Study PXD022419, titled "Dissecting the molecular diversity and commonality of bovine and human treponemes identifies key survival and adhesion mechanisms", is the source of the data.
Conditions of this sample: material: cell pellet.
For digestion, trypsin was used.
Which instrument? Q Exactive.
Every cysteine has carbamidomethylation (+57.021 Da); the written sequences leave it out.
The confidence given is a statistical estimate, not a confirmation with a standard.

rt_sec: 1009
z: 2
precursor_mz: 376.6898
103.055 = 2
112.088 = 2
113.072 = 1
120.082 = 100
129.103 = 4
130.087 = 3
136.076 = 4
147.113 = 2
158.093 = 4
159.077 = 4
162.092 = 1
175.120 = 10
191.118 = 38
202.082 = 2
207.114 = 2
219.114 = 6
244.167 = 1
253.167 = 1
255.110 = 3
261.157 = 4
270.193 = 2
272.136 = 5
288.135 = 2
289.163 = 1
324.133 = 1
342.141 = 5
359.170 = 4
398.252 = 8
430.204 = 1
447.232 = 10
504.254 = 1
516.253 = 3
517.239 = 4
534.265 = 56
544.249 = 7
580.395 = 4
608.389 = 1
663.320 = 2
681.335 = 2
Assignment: AFSASNR - near certain, 99%
Elemental formula: C31H49N11O11; Precursor mass error: +5.0 ppm; Explained intensity: 81%; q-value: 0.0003; Source protein: Transketolase (tkt, A0A0B7GWP7); Neutral mass: 751.365 Da; Residues the ladder does not order: A4-S5
Annotation: imm R-NH3 (112.088); imm F (120.082); y1-NH3 (158.093); int(SA) (159.077); y1 (175.120); a2 (191.118); int(SN) (202.082); b2 (219.114); y2-NH3 (272.136); b3-H2O (288.135); y2 (289.163); b4-H2O (359.170); y4-NH3 (430.204); y4 (447.232); y5-H2O (516.253); y5-NH3 (517.239); y5 (534.265); y6-H2O (663.320); y6 (681.335)